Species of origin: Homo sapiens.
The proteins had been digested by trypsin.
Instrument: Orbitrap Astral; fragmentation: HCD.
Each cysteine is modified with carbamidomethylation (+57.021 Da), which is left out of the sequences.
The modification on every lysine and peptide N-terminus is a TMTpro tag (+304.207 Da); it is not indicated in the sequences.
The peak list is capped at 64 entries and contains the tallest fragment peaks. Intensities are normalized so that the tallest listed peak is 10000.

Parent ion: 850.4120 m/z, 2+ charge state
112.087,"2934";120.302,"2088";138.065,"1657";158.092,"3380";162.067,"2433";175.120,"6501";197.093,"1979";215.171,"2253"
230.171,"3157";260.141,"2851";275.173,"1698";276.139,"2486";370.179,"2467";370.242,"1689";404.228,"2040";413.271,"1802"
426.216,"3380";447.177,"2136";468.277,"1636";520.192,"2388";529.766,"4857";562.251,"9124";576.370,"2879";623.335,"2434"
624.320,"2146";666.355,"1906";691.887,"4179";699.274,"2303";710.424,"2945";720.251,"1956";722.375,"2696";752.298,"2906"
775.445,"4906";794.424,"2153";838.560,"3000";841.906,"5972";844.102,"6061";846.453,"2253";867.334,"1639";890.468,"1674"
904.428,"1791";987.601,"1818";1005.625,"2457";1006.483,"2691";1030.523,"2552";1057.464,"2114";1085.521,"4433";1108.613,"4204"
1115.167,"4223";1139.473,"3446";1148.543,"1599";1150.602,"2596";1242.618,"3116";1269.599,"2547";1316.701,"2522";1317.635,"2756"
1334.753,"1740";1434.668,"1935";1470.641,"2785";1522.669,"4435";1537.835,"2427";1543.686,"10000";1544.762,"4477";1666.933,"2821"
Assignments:
112.087,Imm-R-NH3
158.092,y1-NH3
175.120,y1
404.228,y3
841.906,p-NH3^2
846.453,y8
1006.483,y9
1148.543,y11
Assignment: CSAACGQTGVQTR
Confidence in the match: 0.90
Mods: only the fixed ones
Calculated mass: 1698.8102 Da
Mass error: -0.5 ppm
Explained intensity: 14%
Bond coverage: 5 of 12
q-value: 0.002
Source protein: Cartilage intermediate layer protein 1 (CILP, O75339)
Position in protein: 161-173
Organism: Homo sapiens
Order not fixed by the main ion series: C1-S2, G6-V10, Q11-T12